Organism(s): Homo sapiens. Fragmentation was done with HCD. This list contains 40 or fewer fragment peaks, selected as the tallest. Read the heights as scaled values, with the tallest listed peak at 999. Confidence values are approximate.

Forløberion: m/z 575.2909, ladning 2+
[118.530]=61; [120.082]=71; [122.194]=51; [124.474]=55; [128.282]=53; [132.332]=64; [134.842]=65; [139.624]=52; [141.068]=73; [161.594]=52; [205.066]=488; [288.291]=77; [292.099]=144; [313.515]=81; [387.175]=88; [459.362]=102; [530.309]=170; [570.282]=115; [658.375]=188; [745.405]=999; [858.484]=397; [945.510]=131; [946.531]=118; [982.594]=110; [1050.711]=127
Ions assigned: 141.068 -> b2-CH4SO, 205.066 -> b2, 292.099 -> b3, 387.175 -> b4-H2O, 530.309 -> y4, 658.375 -> y5, 745.405 -> y6, 858.484 -> y7, 945.510 -> y8
Best hit: M[Oxidation]GSISQQNIR 99%
Modified residues: oxidation on M1 | Formula: C45H80N16O17S | Calculated monoisotopic mass: 1148.5608 Da | Explained intensity: 68% | Bonds covered: 5 of 9 | From protein: PIH1 domain-containing protein 1 (PIH1D1, Q9NWS0) | Position in protein: 171-180 | Species: Homo sapiens | Precursor neutral mass: 1148.567 Da | Stretches of unproven order: M1-G2, Q7-R10